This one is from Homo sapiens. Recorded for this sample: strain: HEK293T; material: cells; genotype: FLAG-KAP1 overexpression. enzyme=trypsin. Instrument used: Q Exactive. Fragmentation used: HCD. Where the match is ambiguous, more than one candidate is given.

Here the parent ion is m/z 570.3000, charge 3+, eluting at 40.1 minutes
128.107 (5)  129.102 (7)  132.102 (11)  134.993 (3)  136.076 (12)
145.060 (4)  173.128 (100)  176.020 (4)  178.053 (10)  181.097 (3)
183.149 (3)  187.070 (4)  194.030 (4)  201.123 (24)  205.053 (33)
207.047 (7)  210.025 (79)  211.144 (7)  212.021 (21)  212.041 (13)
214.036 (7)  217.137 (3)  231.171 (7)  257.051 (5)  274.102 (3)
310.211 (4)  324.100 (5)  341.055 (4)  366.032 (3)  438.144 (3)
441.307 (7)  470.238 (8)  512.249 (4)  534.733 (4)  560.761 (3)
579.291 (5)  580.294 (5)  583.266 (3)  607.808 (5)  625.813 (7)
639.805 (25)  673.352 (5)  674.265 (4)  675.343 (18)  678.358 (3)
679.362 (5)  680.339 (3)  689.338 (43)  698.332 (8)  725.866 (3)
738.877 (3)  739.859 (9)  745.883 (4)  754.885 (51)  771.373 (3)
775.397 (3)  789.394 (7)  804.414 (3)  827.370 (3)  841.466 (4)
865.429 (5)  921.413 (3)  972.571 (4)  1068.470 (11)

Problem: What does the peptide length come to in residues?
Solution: It has 14 residues.

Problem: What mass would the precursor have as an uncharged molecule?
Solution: Evaluating 3 × (m/z − 1.00728) gives 1707.878 Da.

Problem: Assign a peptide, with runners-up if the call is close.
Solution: TVYC(+57.02)NVHKHEPLVL (99%)

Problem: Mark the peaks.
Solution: {"y1": 132.102, "imm. Y": 136.076, "a2": 173.128, "b2": 201.123, "y2": 231.171, "int PLV": 310.211, "int YC(+57.02)N": 438.144, "y4": 441.307, "y11++": 673.352, "b12++": 739.859, "y12-H2O++": 745.883, "y12++": 754.885, "b13++": 789.394, "y13++": 804.414, "y8": 972.571}

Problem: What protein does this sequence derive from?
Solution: Transcription intermediary factor 1-beta (TRIM28, Q13263), residues 206 to 219.

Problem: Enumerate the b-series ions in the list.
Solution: b2, b12 and b13.

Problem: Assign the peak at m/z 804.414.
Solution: m/z 804.414 corresponds to y13++, i.e. the last 13 residues (VYCNVHKHEPLVL), charge 2+.